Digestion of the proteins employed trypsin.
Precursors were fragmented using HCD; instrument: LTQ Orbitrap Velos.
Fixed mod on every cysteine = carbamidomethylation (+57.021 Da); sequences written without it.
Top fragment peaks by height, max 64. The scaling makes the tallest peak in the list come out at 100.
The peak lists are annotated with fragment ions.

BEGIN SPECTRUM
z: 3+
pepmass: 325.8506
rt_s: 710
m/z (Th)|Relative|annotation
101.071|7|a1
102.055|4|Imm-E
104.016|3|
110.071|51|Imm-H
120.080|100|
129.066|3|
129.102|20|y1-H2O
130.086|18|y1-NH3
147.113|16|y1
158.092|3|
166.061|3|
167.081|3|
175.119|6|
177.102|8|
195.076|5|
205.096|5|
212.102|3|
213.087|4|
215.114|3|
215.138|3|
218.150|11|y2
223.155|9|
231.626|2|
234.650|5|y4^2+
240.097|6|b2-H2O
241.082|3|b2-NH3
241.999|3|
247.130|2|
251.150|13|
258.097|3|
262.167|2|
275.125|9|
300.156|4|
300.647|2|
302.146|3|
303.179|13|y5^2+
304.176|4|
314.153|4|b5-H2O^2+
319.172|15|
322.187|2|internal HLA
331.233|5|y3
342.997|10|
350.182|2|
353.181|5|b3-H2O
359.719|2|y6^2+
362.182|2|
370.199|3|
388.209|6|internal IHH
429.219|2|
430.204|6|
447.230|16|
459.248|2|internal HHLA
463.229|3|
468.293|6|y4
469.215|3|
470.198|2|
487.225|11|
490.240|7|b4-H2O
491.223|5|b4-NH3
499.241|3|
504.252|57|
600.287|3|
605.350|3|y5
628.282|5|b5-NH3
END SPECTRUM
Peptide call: QEIHHLAK
How sure: 0.99
Mass error: +0.2 ppm | Intensity explained: 37% | Backbone bonds with an ion: 6 of 7 | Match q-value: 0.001 | Measured neutral mass: 974.530 Da | Residues the ladder does not order: Q1-E2